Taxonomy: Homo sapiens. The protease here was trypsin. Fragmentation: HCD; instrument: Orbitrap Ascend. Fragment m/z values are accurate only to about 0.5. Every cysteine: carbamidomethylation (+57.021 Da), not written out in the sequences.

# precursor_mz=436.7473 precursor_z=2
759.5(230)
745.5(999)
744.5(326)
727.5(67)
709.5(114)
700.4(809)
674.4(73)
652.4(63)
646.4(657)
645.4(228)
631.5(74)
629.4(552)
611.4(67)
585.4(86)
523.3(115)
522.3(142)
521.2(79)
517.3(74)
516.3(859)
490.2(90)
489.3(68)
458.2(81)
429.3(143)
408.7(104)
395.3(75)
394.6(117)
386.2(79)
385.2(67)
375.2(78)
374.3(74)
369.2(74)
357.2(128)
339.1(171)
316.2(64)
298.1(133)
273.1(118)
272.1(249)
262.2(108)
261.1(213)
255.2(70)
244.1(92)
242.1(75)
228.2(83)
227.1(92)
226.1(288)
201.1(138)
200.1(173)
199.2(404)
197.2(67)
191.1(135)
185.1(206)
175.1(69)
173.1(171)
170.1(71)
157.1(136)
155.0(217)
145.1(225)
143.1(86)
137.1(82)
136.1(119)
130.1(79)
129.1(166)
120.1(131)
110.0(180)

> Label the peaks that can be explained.
185.1,y_1 +R(+10.01)
316.2,y_2 +M
429.3,y_3 +L
516.3,y_4 +S
629.4,y_5 +I
700.4,y_6 +A
173.1,b_2 +AT
244.1,b_3 +A
357.2,b_4 +I
298.1,y_2-H2O
611.4,y_5-H2O
155.0,b_2-H2O
226.1,b_3-H2O
339.1,b_4-H2O
145.1,a_2
517.3,y_4 iso1

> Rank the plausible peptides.
ATAISLMR(+10.01)
Conf.: 0.99
Also possible: none in contention

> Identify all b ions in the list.
b2, b3 and b4.